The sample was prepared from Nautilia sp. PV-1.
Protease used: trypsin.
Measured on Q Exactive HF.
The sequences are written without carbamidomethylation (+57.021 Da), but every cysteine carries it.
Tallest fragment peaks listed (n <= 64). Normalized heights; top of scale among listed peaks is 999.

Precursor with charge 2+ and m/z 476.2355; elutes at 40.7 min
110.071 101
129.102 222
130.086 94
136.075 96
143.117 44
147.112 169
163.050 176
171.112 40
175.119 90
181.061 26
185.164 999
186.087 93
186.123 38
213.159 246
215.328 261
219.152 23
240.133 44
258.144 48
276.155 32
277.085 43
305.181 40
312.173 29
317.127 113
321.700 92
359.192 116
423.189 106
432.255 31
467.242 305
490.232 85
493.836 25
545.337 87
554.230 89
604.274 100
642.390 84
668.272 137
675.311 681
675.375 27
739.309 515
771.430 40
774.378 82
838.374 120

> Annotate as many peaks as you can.
129.10 y1-H2O, 130.09 y1-NH3, 143.12 VA-CO internal, 147.11 y1, 171.11 VA internal, 185.16 a2, 186.09 AN internal, 213.16 b2, 258.14 y2-H2O, 276.16 y2, 277.09 M(ox)E internal, 317.13 ANM internal, 359.19 y3-CH4SO, 423.19 y3, 490.23 y4-CH4SO, 554.23 y4, 604.27 y5-CH4SO, 668.27 y5, 675.31 y6-CH4SO, 739.31 y6, 774.38 y7-CH4SO, 838.37 y7

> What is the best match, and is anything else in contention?
LVANMM(ox)EK
Confidence in the match: probable

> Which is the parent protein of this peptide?
Ribose-phosphate pyrophosphokinase (prs, B9L802, Nautilia profundicola), residues 110 to 117.